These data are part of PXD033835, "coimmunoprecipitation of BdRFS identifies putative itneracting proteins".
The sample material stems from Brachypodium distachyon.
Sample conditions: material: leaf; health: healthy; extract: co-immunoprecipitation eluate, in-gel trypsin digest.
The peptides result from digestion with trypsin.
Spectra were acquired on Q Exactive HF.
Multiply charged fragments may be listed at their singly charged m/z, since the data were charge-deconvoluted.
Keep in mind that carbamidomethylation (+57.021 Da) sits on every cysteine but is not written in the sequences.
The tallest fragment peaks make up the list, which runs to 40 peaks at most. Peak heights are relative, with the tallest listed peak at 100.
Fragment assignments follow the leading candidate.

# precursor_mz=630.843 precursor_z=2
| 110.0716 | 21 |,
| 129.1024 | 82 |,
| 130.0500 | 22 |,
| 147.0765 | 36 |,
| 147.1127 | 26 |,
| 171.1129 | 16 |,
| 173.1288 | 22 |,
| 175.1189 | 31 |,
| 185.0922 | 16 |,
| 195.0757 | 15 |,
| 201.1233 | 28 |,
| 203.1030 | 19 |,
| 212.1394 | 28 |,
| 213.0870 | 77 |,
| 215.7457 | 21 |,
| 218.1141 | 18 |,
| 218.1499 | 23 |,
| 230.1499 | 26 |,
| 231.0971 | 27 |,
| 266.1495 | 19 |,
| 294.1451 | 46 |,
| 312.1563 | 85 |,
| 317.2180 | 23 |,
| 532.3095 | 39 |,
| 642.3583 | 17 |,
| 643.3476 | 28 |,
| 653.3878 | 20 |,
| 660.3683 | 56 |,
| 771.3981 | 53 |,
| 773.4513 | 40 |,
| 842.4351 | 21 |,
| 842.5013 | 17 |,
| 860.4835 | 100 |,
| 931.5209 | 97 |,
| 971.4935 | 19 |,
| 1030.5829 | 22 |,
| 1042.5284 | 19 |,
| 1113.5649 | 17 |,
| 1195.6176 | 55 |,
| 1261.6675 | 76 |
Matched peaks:
y1 +K	147.1127
y2 +A	218.1499
y3 +V	317.2180
y5 +SQ	532.3095
y6 +Q	660.3683
y7 +I	773.4513
y8 +S	860.4835
y9 +A	931.5209
y10 +V	1030.5829
b2 +ET	231.0971
y1-H2O	129.1024
y2-NH3	201.1233
y6-H2O	642.3583
b2-H2O	213.0870
b3-H2O	312.1563
a2	203.1030
internal VA	171.1129
ID: ETVASIQSQVAK (confidence 99%)
Monoisotopic mass: 1259.6721 Da | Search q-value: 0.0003 | Species: Brachypodium distachyon | Measured neutral mass: 1259.671 Da | Residues the ladder does not order: E1-T2, S8-Q9